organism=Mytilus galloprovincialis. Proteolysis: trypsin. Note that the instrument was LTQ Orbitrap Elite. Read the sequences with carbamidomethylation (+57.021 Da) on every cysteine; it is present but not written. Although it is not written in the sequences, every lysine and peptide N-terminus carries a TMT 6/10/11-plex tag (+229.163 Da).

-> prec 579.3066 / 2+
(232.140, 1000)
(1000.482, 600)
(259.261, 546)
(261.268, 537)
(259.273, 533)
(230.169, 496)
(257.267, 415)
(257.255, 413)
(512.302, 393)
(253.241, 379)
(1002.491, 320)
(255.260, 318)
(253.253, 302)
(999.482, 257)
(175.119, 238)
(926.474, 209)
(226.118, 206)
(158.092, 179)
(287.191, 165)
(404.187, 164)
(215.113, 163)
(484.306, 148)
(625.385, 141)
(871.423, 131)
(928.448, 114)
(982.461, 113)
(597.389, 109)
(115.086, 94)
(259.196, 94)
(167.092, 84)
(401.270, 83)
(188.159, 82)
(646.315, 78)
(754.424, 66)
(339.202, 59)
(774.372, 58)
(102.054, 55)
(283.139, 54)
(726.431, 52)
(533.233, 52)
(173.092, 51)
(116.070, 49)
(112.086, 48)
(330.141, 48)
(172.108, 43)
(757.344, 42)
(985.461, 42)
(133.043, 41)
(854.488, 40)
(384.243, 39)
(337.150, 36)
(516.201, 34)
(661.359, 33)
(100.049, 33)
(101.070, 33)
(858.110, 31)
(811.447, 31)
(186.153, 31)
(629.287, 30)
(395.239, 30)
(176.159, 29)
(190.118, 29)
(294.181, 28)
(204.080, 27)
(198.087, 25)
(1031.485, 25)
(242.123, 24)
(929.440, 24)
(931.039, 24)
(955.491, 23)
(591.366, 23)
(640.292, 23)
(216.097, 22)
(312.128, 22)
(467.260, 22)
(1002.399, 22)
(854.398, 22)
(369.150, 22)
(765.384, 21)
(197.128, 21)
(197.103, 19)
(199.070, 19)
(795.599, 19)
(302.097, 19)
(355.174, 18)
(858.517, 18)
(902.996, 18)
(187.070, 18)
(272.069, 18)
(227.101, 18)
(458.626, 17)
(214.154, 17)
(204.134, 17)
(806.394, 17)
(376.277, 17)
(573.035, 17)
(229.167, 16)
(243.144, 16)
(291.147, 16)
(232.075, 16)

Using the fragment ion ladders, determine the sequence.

Neutral mass 1156.599 Da (precursor m/z 579.3066, 2+).

y-ion ladder, read starting at the C-terminus, from H2O plus a proton (19.018):
y1 175.119: +156.101 = R
y2 232.140: +57.021 = G
y4 404.187: +172.047 = a gap that fits D + G (order open)
y5 533.233: +129.046 = E
y6 646.315: +113.082 = L/I
y7 774.372: +128.057 = Q
y8 871.423: +97.051 = P
Subtracting the last y ion from MH+: 286.18 = G with the terminal +229.16

Here is the b series, read from the N-terminus and starting from a proton (1.007):
b1 287.191: +286.184 = G with the terminal +229.16
b2 384.243: +97.052 = P
b3 512.302: +128.059 = Q
b4 625.385: +113.083 = L/I
b5 754.424: +129.039 = E
b6 811.447: +57.023 = G
b7 926.474: +115.027 = maybe D
From: last b ion; to: whole peptide (MH+ - H2O); difference: 213.12 = a gap that fits G + R, or N + V (order open)

Together the steps give GPQLEG[gap 115.027]GR, with each open stretch written as its mass. I and L are not distinguished.

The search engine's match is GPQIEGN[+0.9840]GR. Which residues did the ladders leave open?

115.027: N[+0.9840], 115.027 by calculation
Whole peptide: calculated 1156.604 Da, measured 1156.599.

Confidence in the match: 99%
Annotated peaks:
  101.07 imm. Q
  102.05 imm. E
  112.09 imm. R-NH3
  158.09 y1-NH3
  175.12 y1
  215.11 y2-NH3
  230.17 intact tag
  232.14 y2
  259.20 a1
  287.19 b1
  302.10 int. EGN[+0.9840]
  330.14 y3-NH3
  339.20 int. PQI
  384.24 b2
  404.19 y4
  484.31 a3
  512.30 b3
  516.20 y5-NH3
  533.23 y5
  597.39 a4
  625.39 b4
  629.29 y6-NH3
  640.29 int. PQIEGN[+0.9840]
  646.32 y6
  726.43 a5
  754.42 b5
  757.34 y7-NH3
  774.37 y7
  811.45 b6
  854.40 y8-NH3
  871.42 y8
  926.47 b7